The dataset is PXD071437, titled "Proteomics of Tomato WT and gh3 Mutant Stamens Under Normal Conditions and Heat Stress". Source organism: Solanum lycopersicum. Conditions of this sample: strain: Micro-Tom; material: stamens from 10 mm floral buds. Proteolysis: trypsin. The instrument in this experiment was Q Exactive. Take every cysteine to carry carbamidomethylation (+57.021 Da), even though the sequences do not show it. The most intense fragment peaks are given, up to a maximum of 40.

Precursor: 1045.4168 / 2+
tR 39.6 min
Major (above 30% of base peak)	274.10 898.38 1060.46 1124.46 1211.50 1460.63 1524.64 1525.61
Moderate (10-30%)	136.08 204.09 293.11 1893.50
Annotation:
y7: 898.38
y9 +PE: 1124.46
y10 +S: 1211.50
y13 +PSE: 1524.64
b3 +SGE: 274.10
y9-CH4SO: 1060.46
y13-CH4SO: 1460.63
internal-EY: 293.11
imm. Y: 136.08
Plausible peptides:
1. SGEYEPSESPEPDSNYM(+15.99)R (probable)
Elemental formula: C86H124N22O37S
Mass error: -1.3 ppm
Bonds covered: 5 of 17
Protein match: Phospholipase D alpha 1 (PLDa1, Q9SDZ6)
Residues: 631-648
Order not shown by the fragments: S1-E3, Y4-E5, P6-E8, P10-E11, P12-R18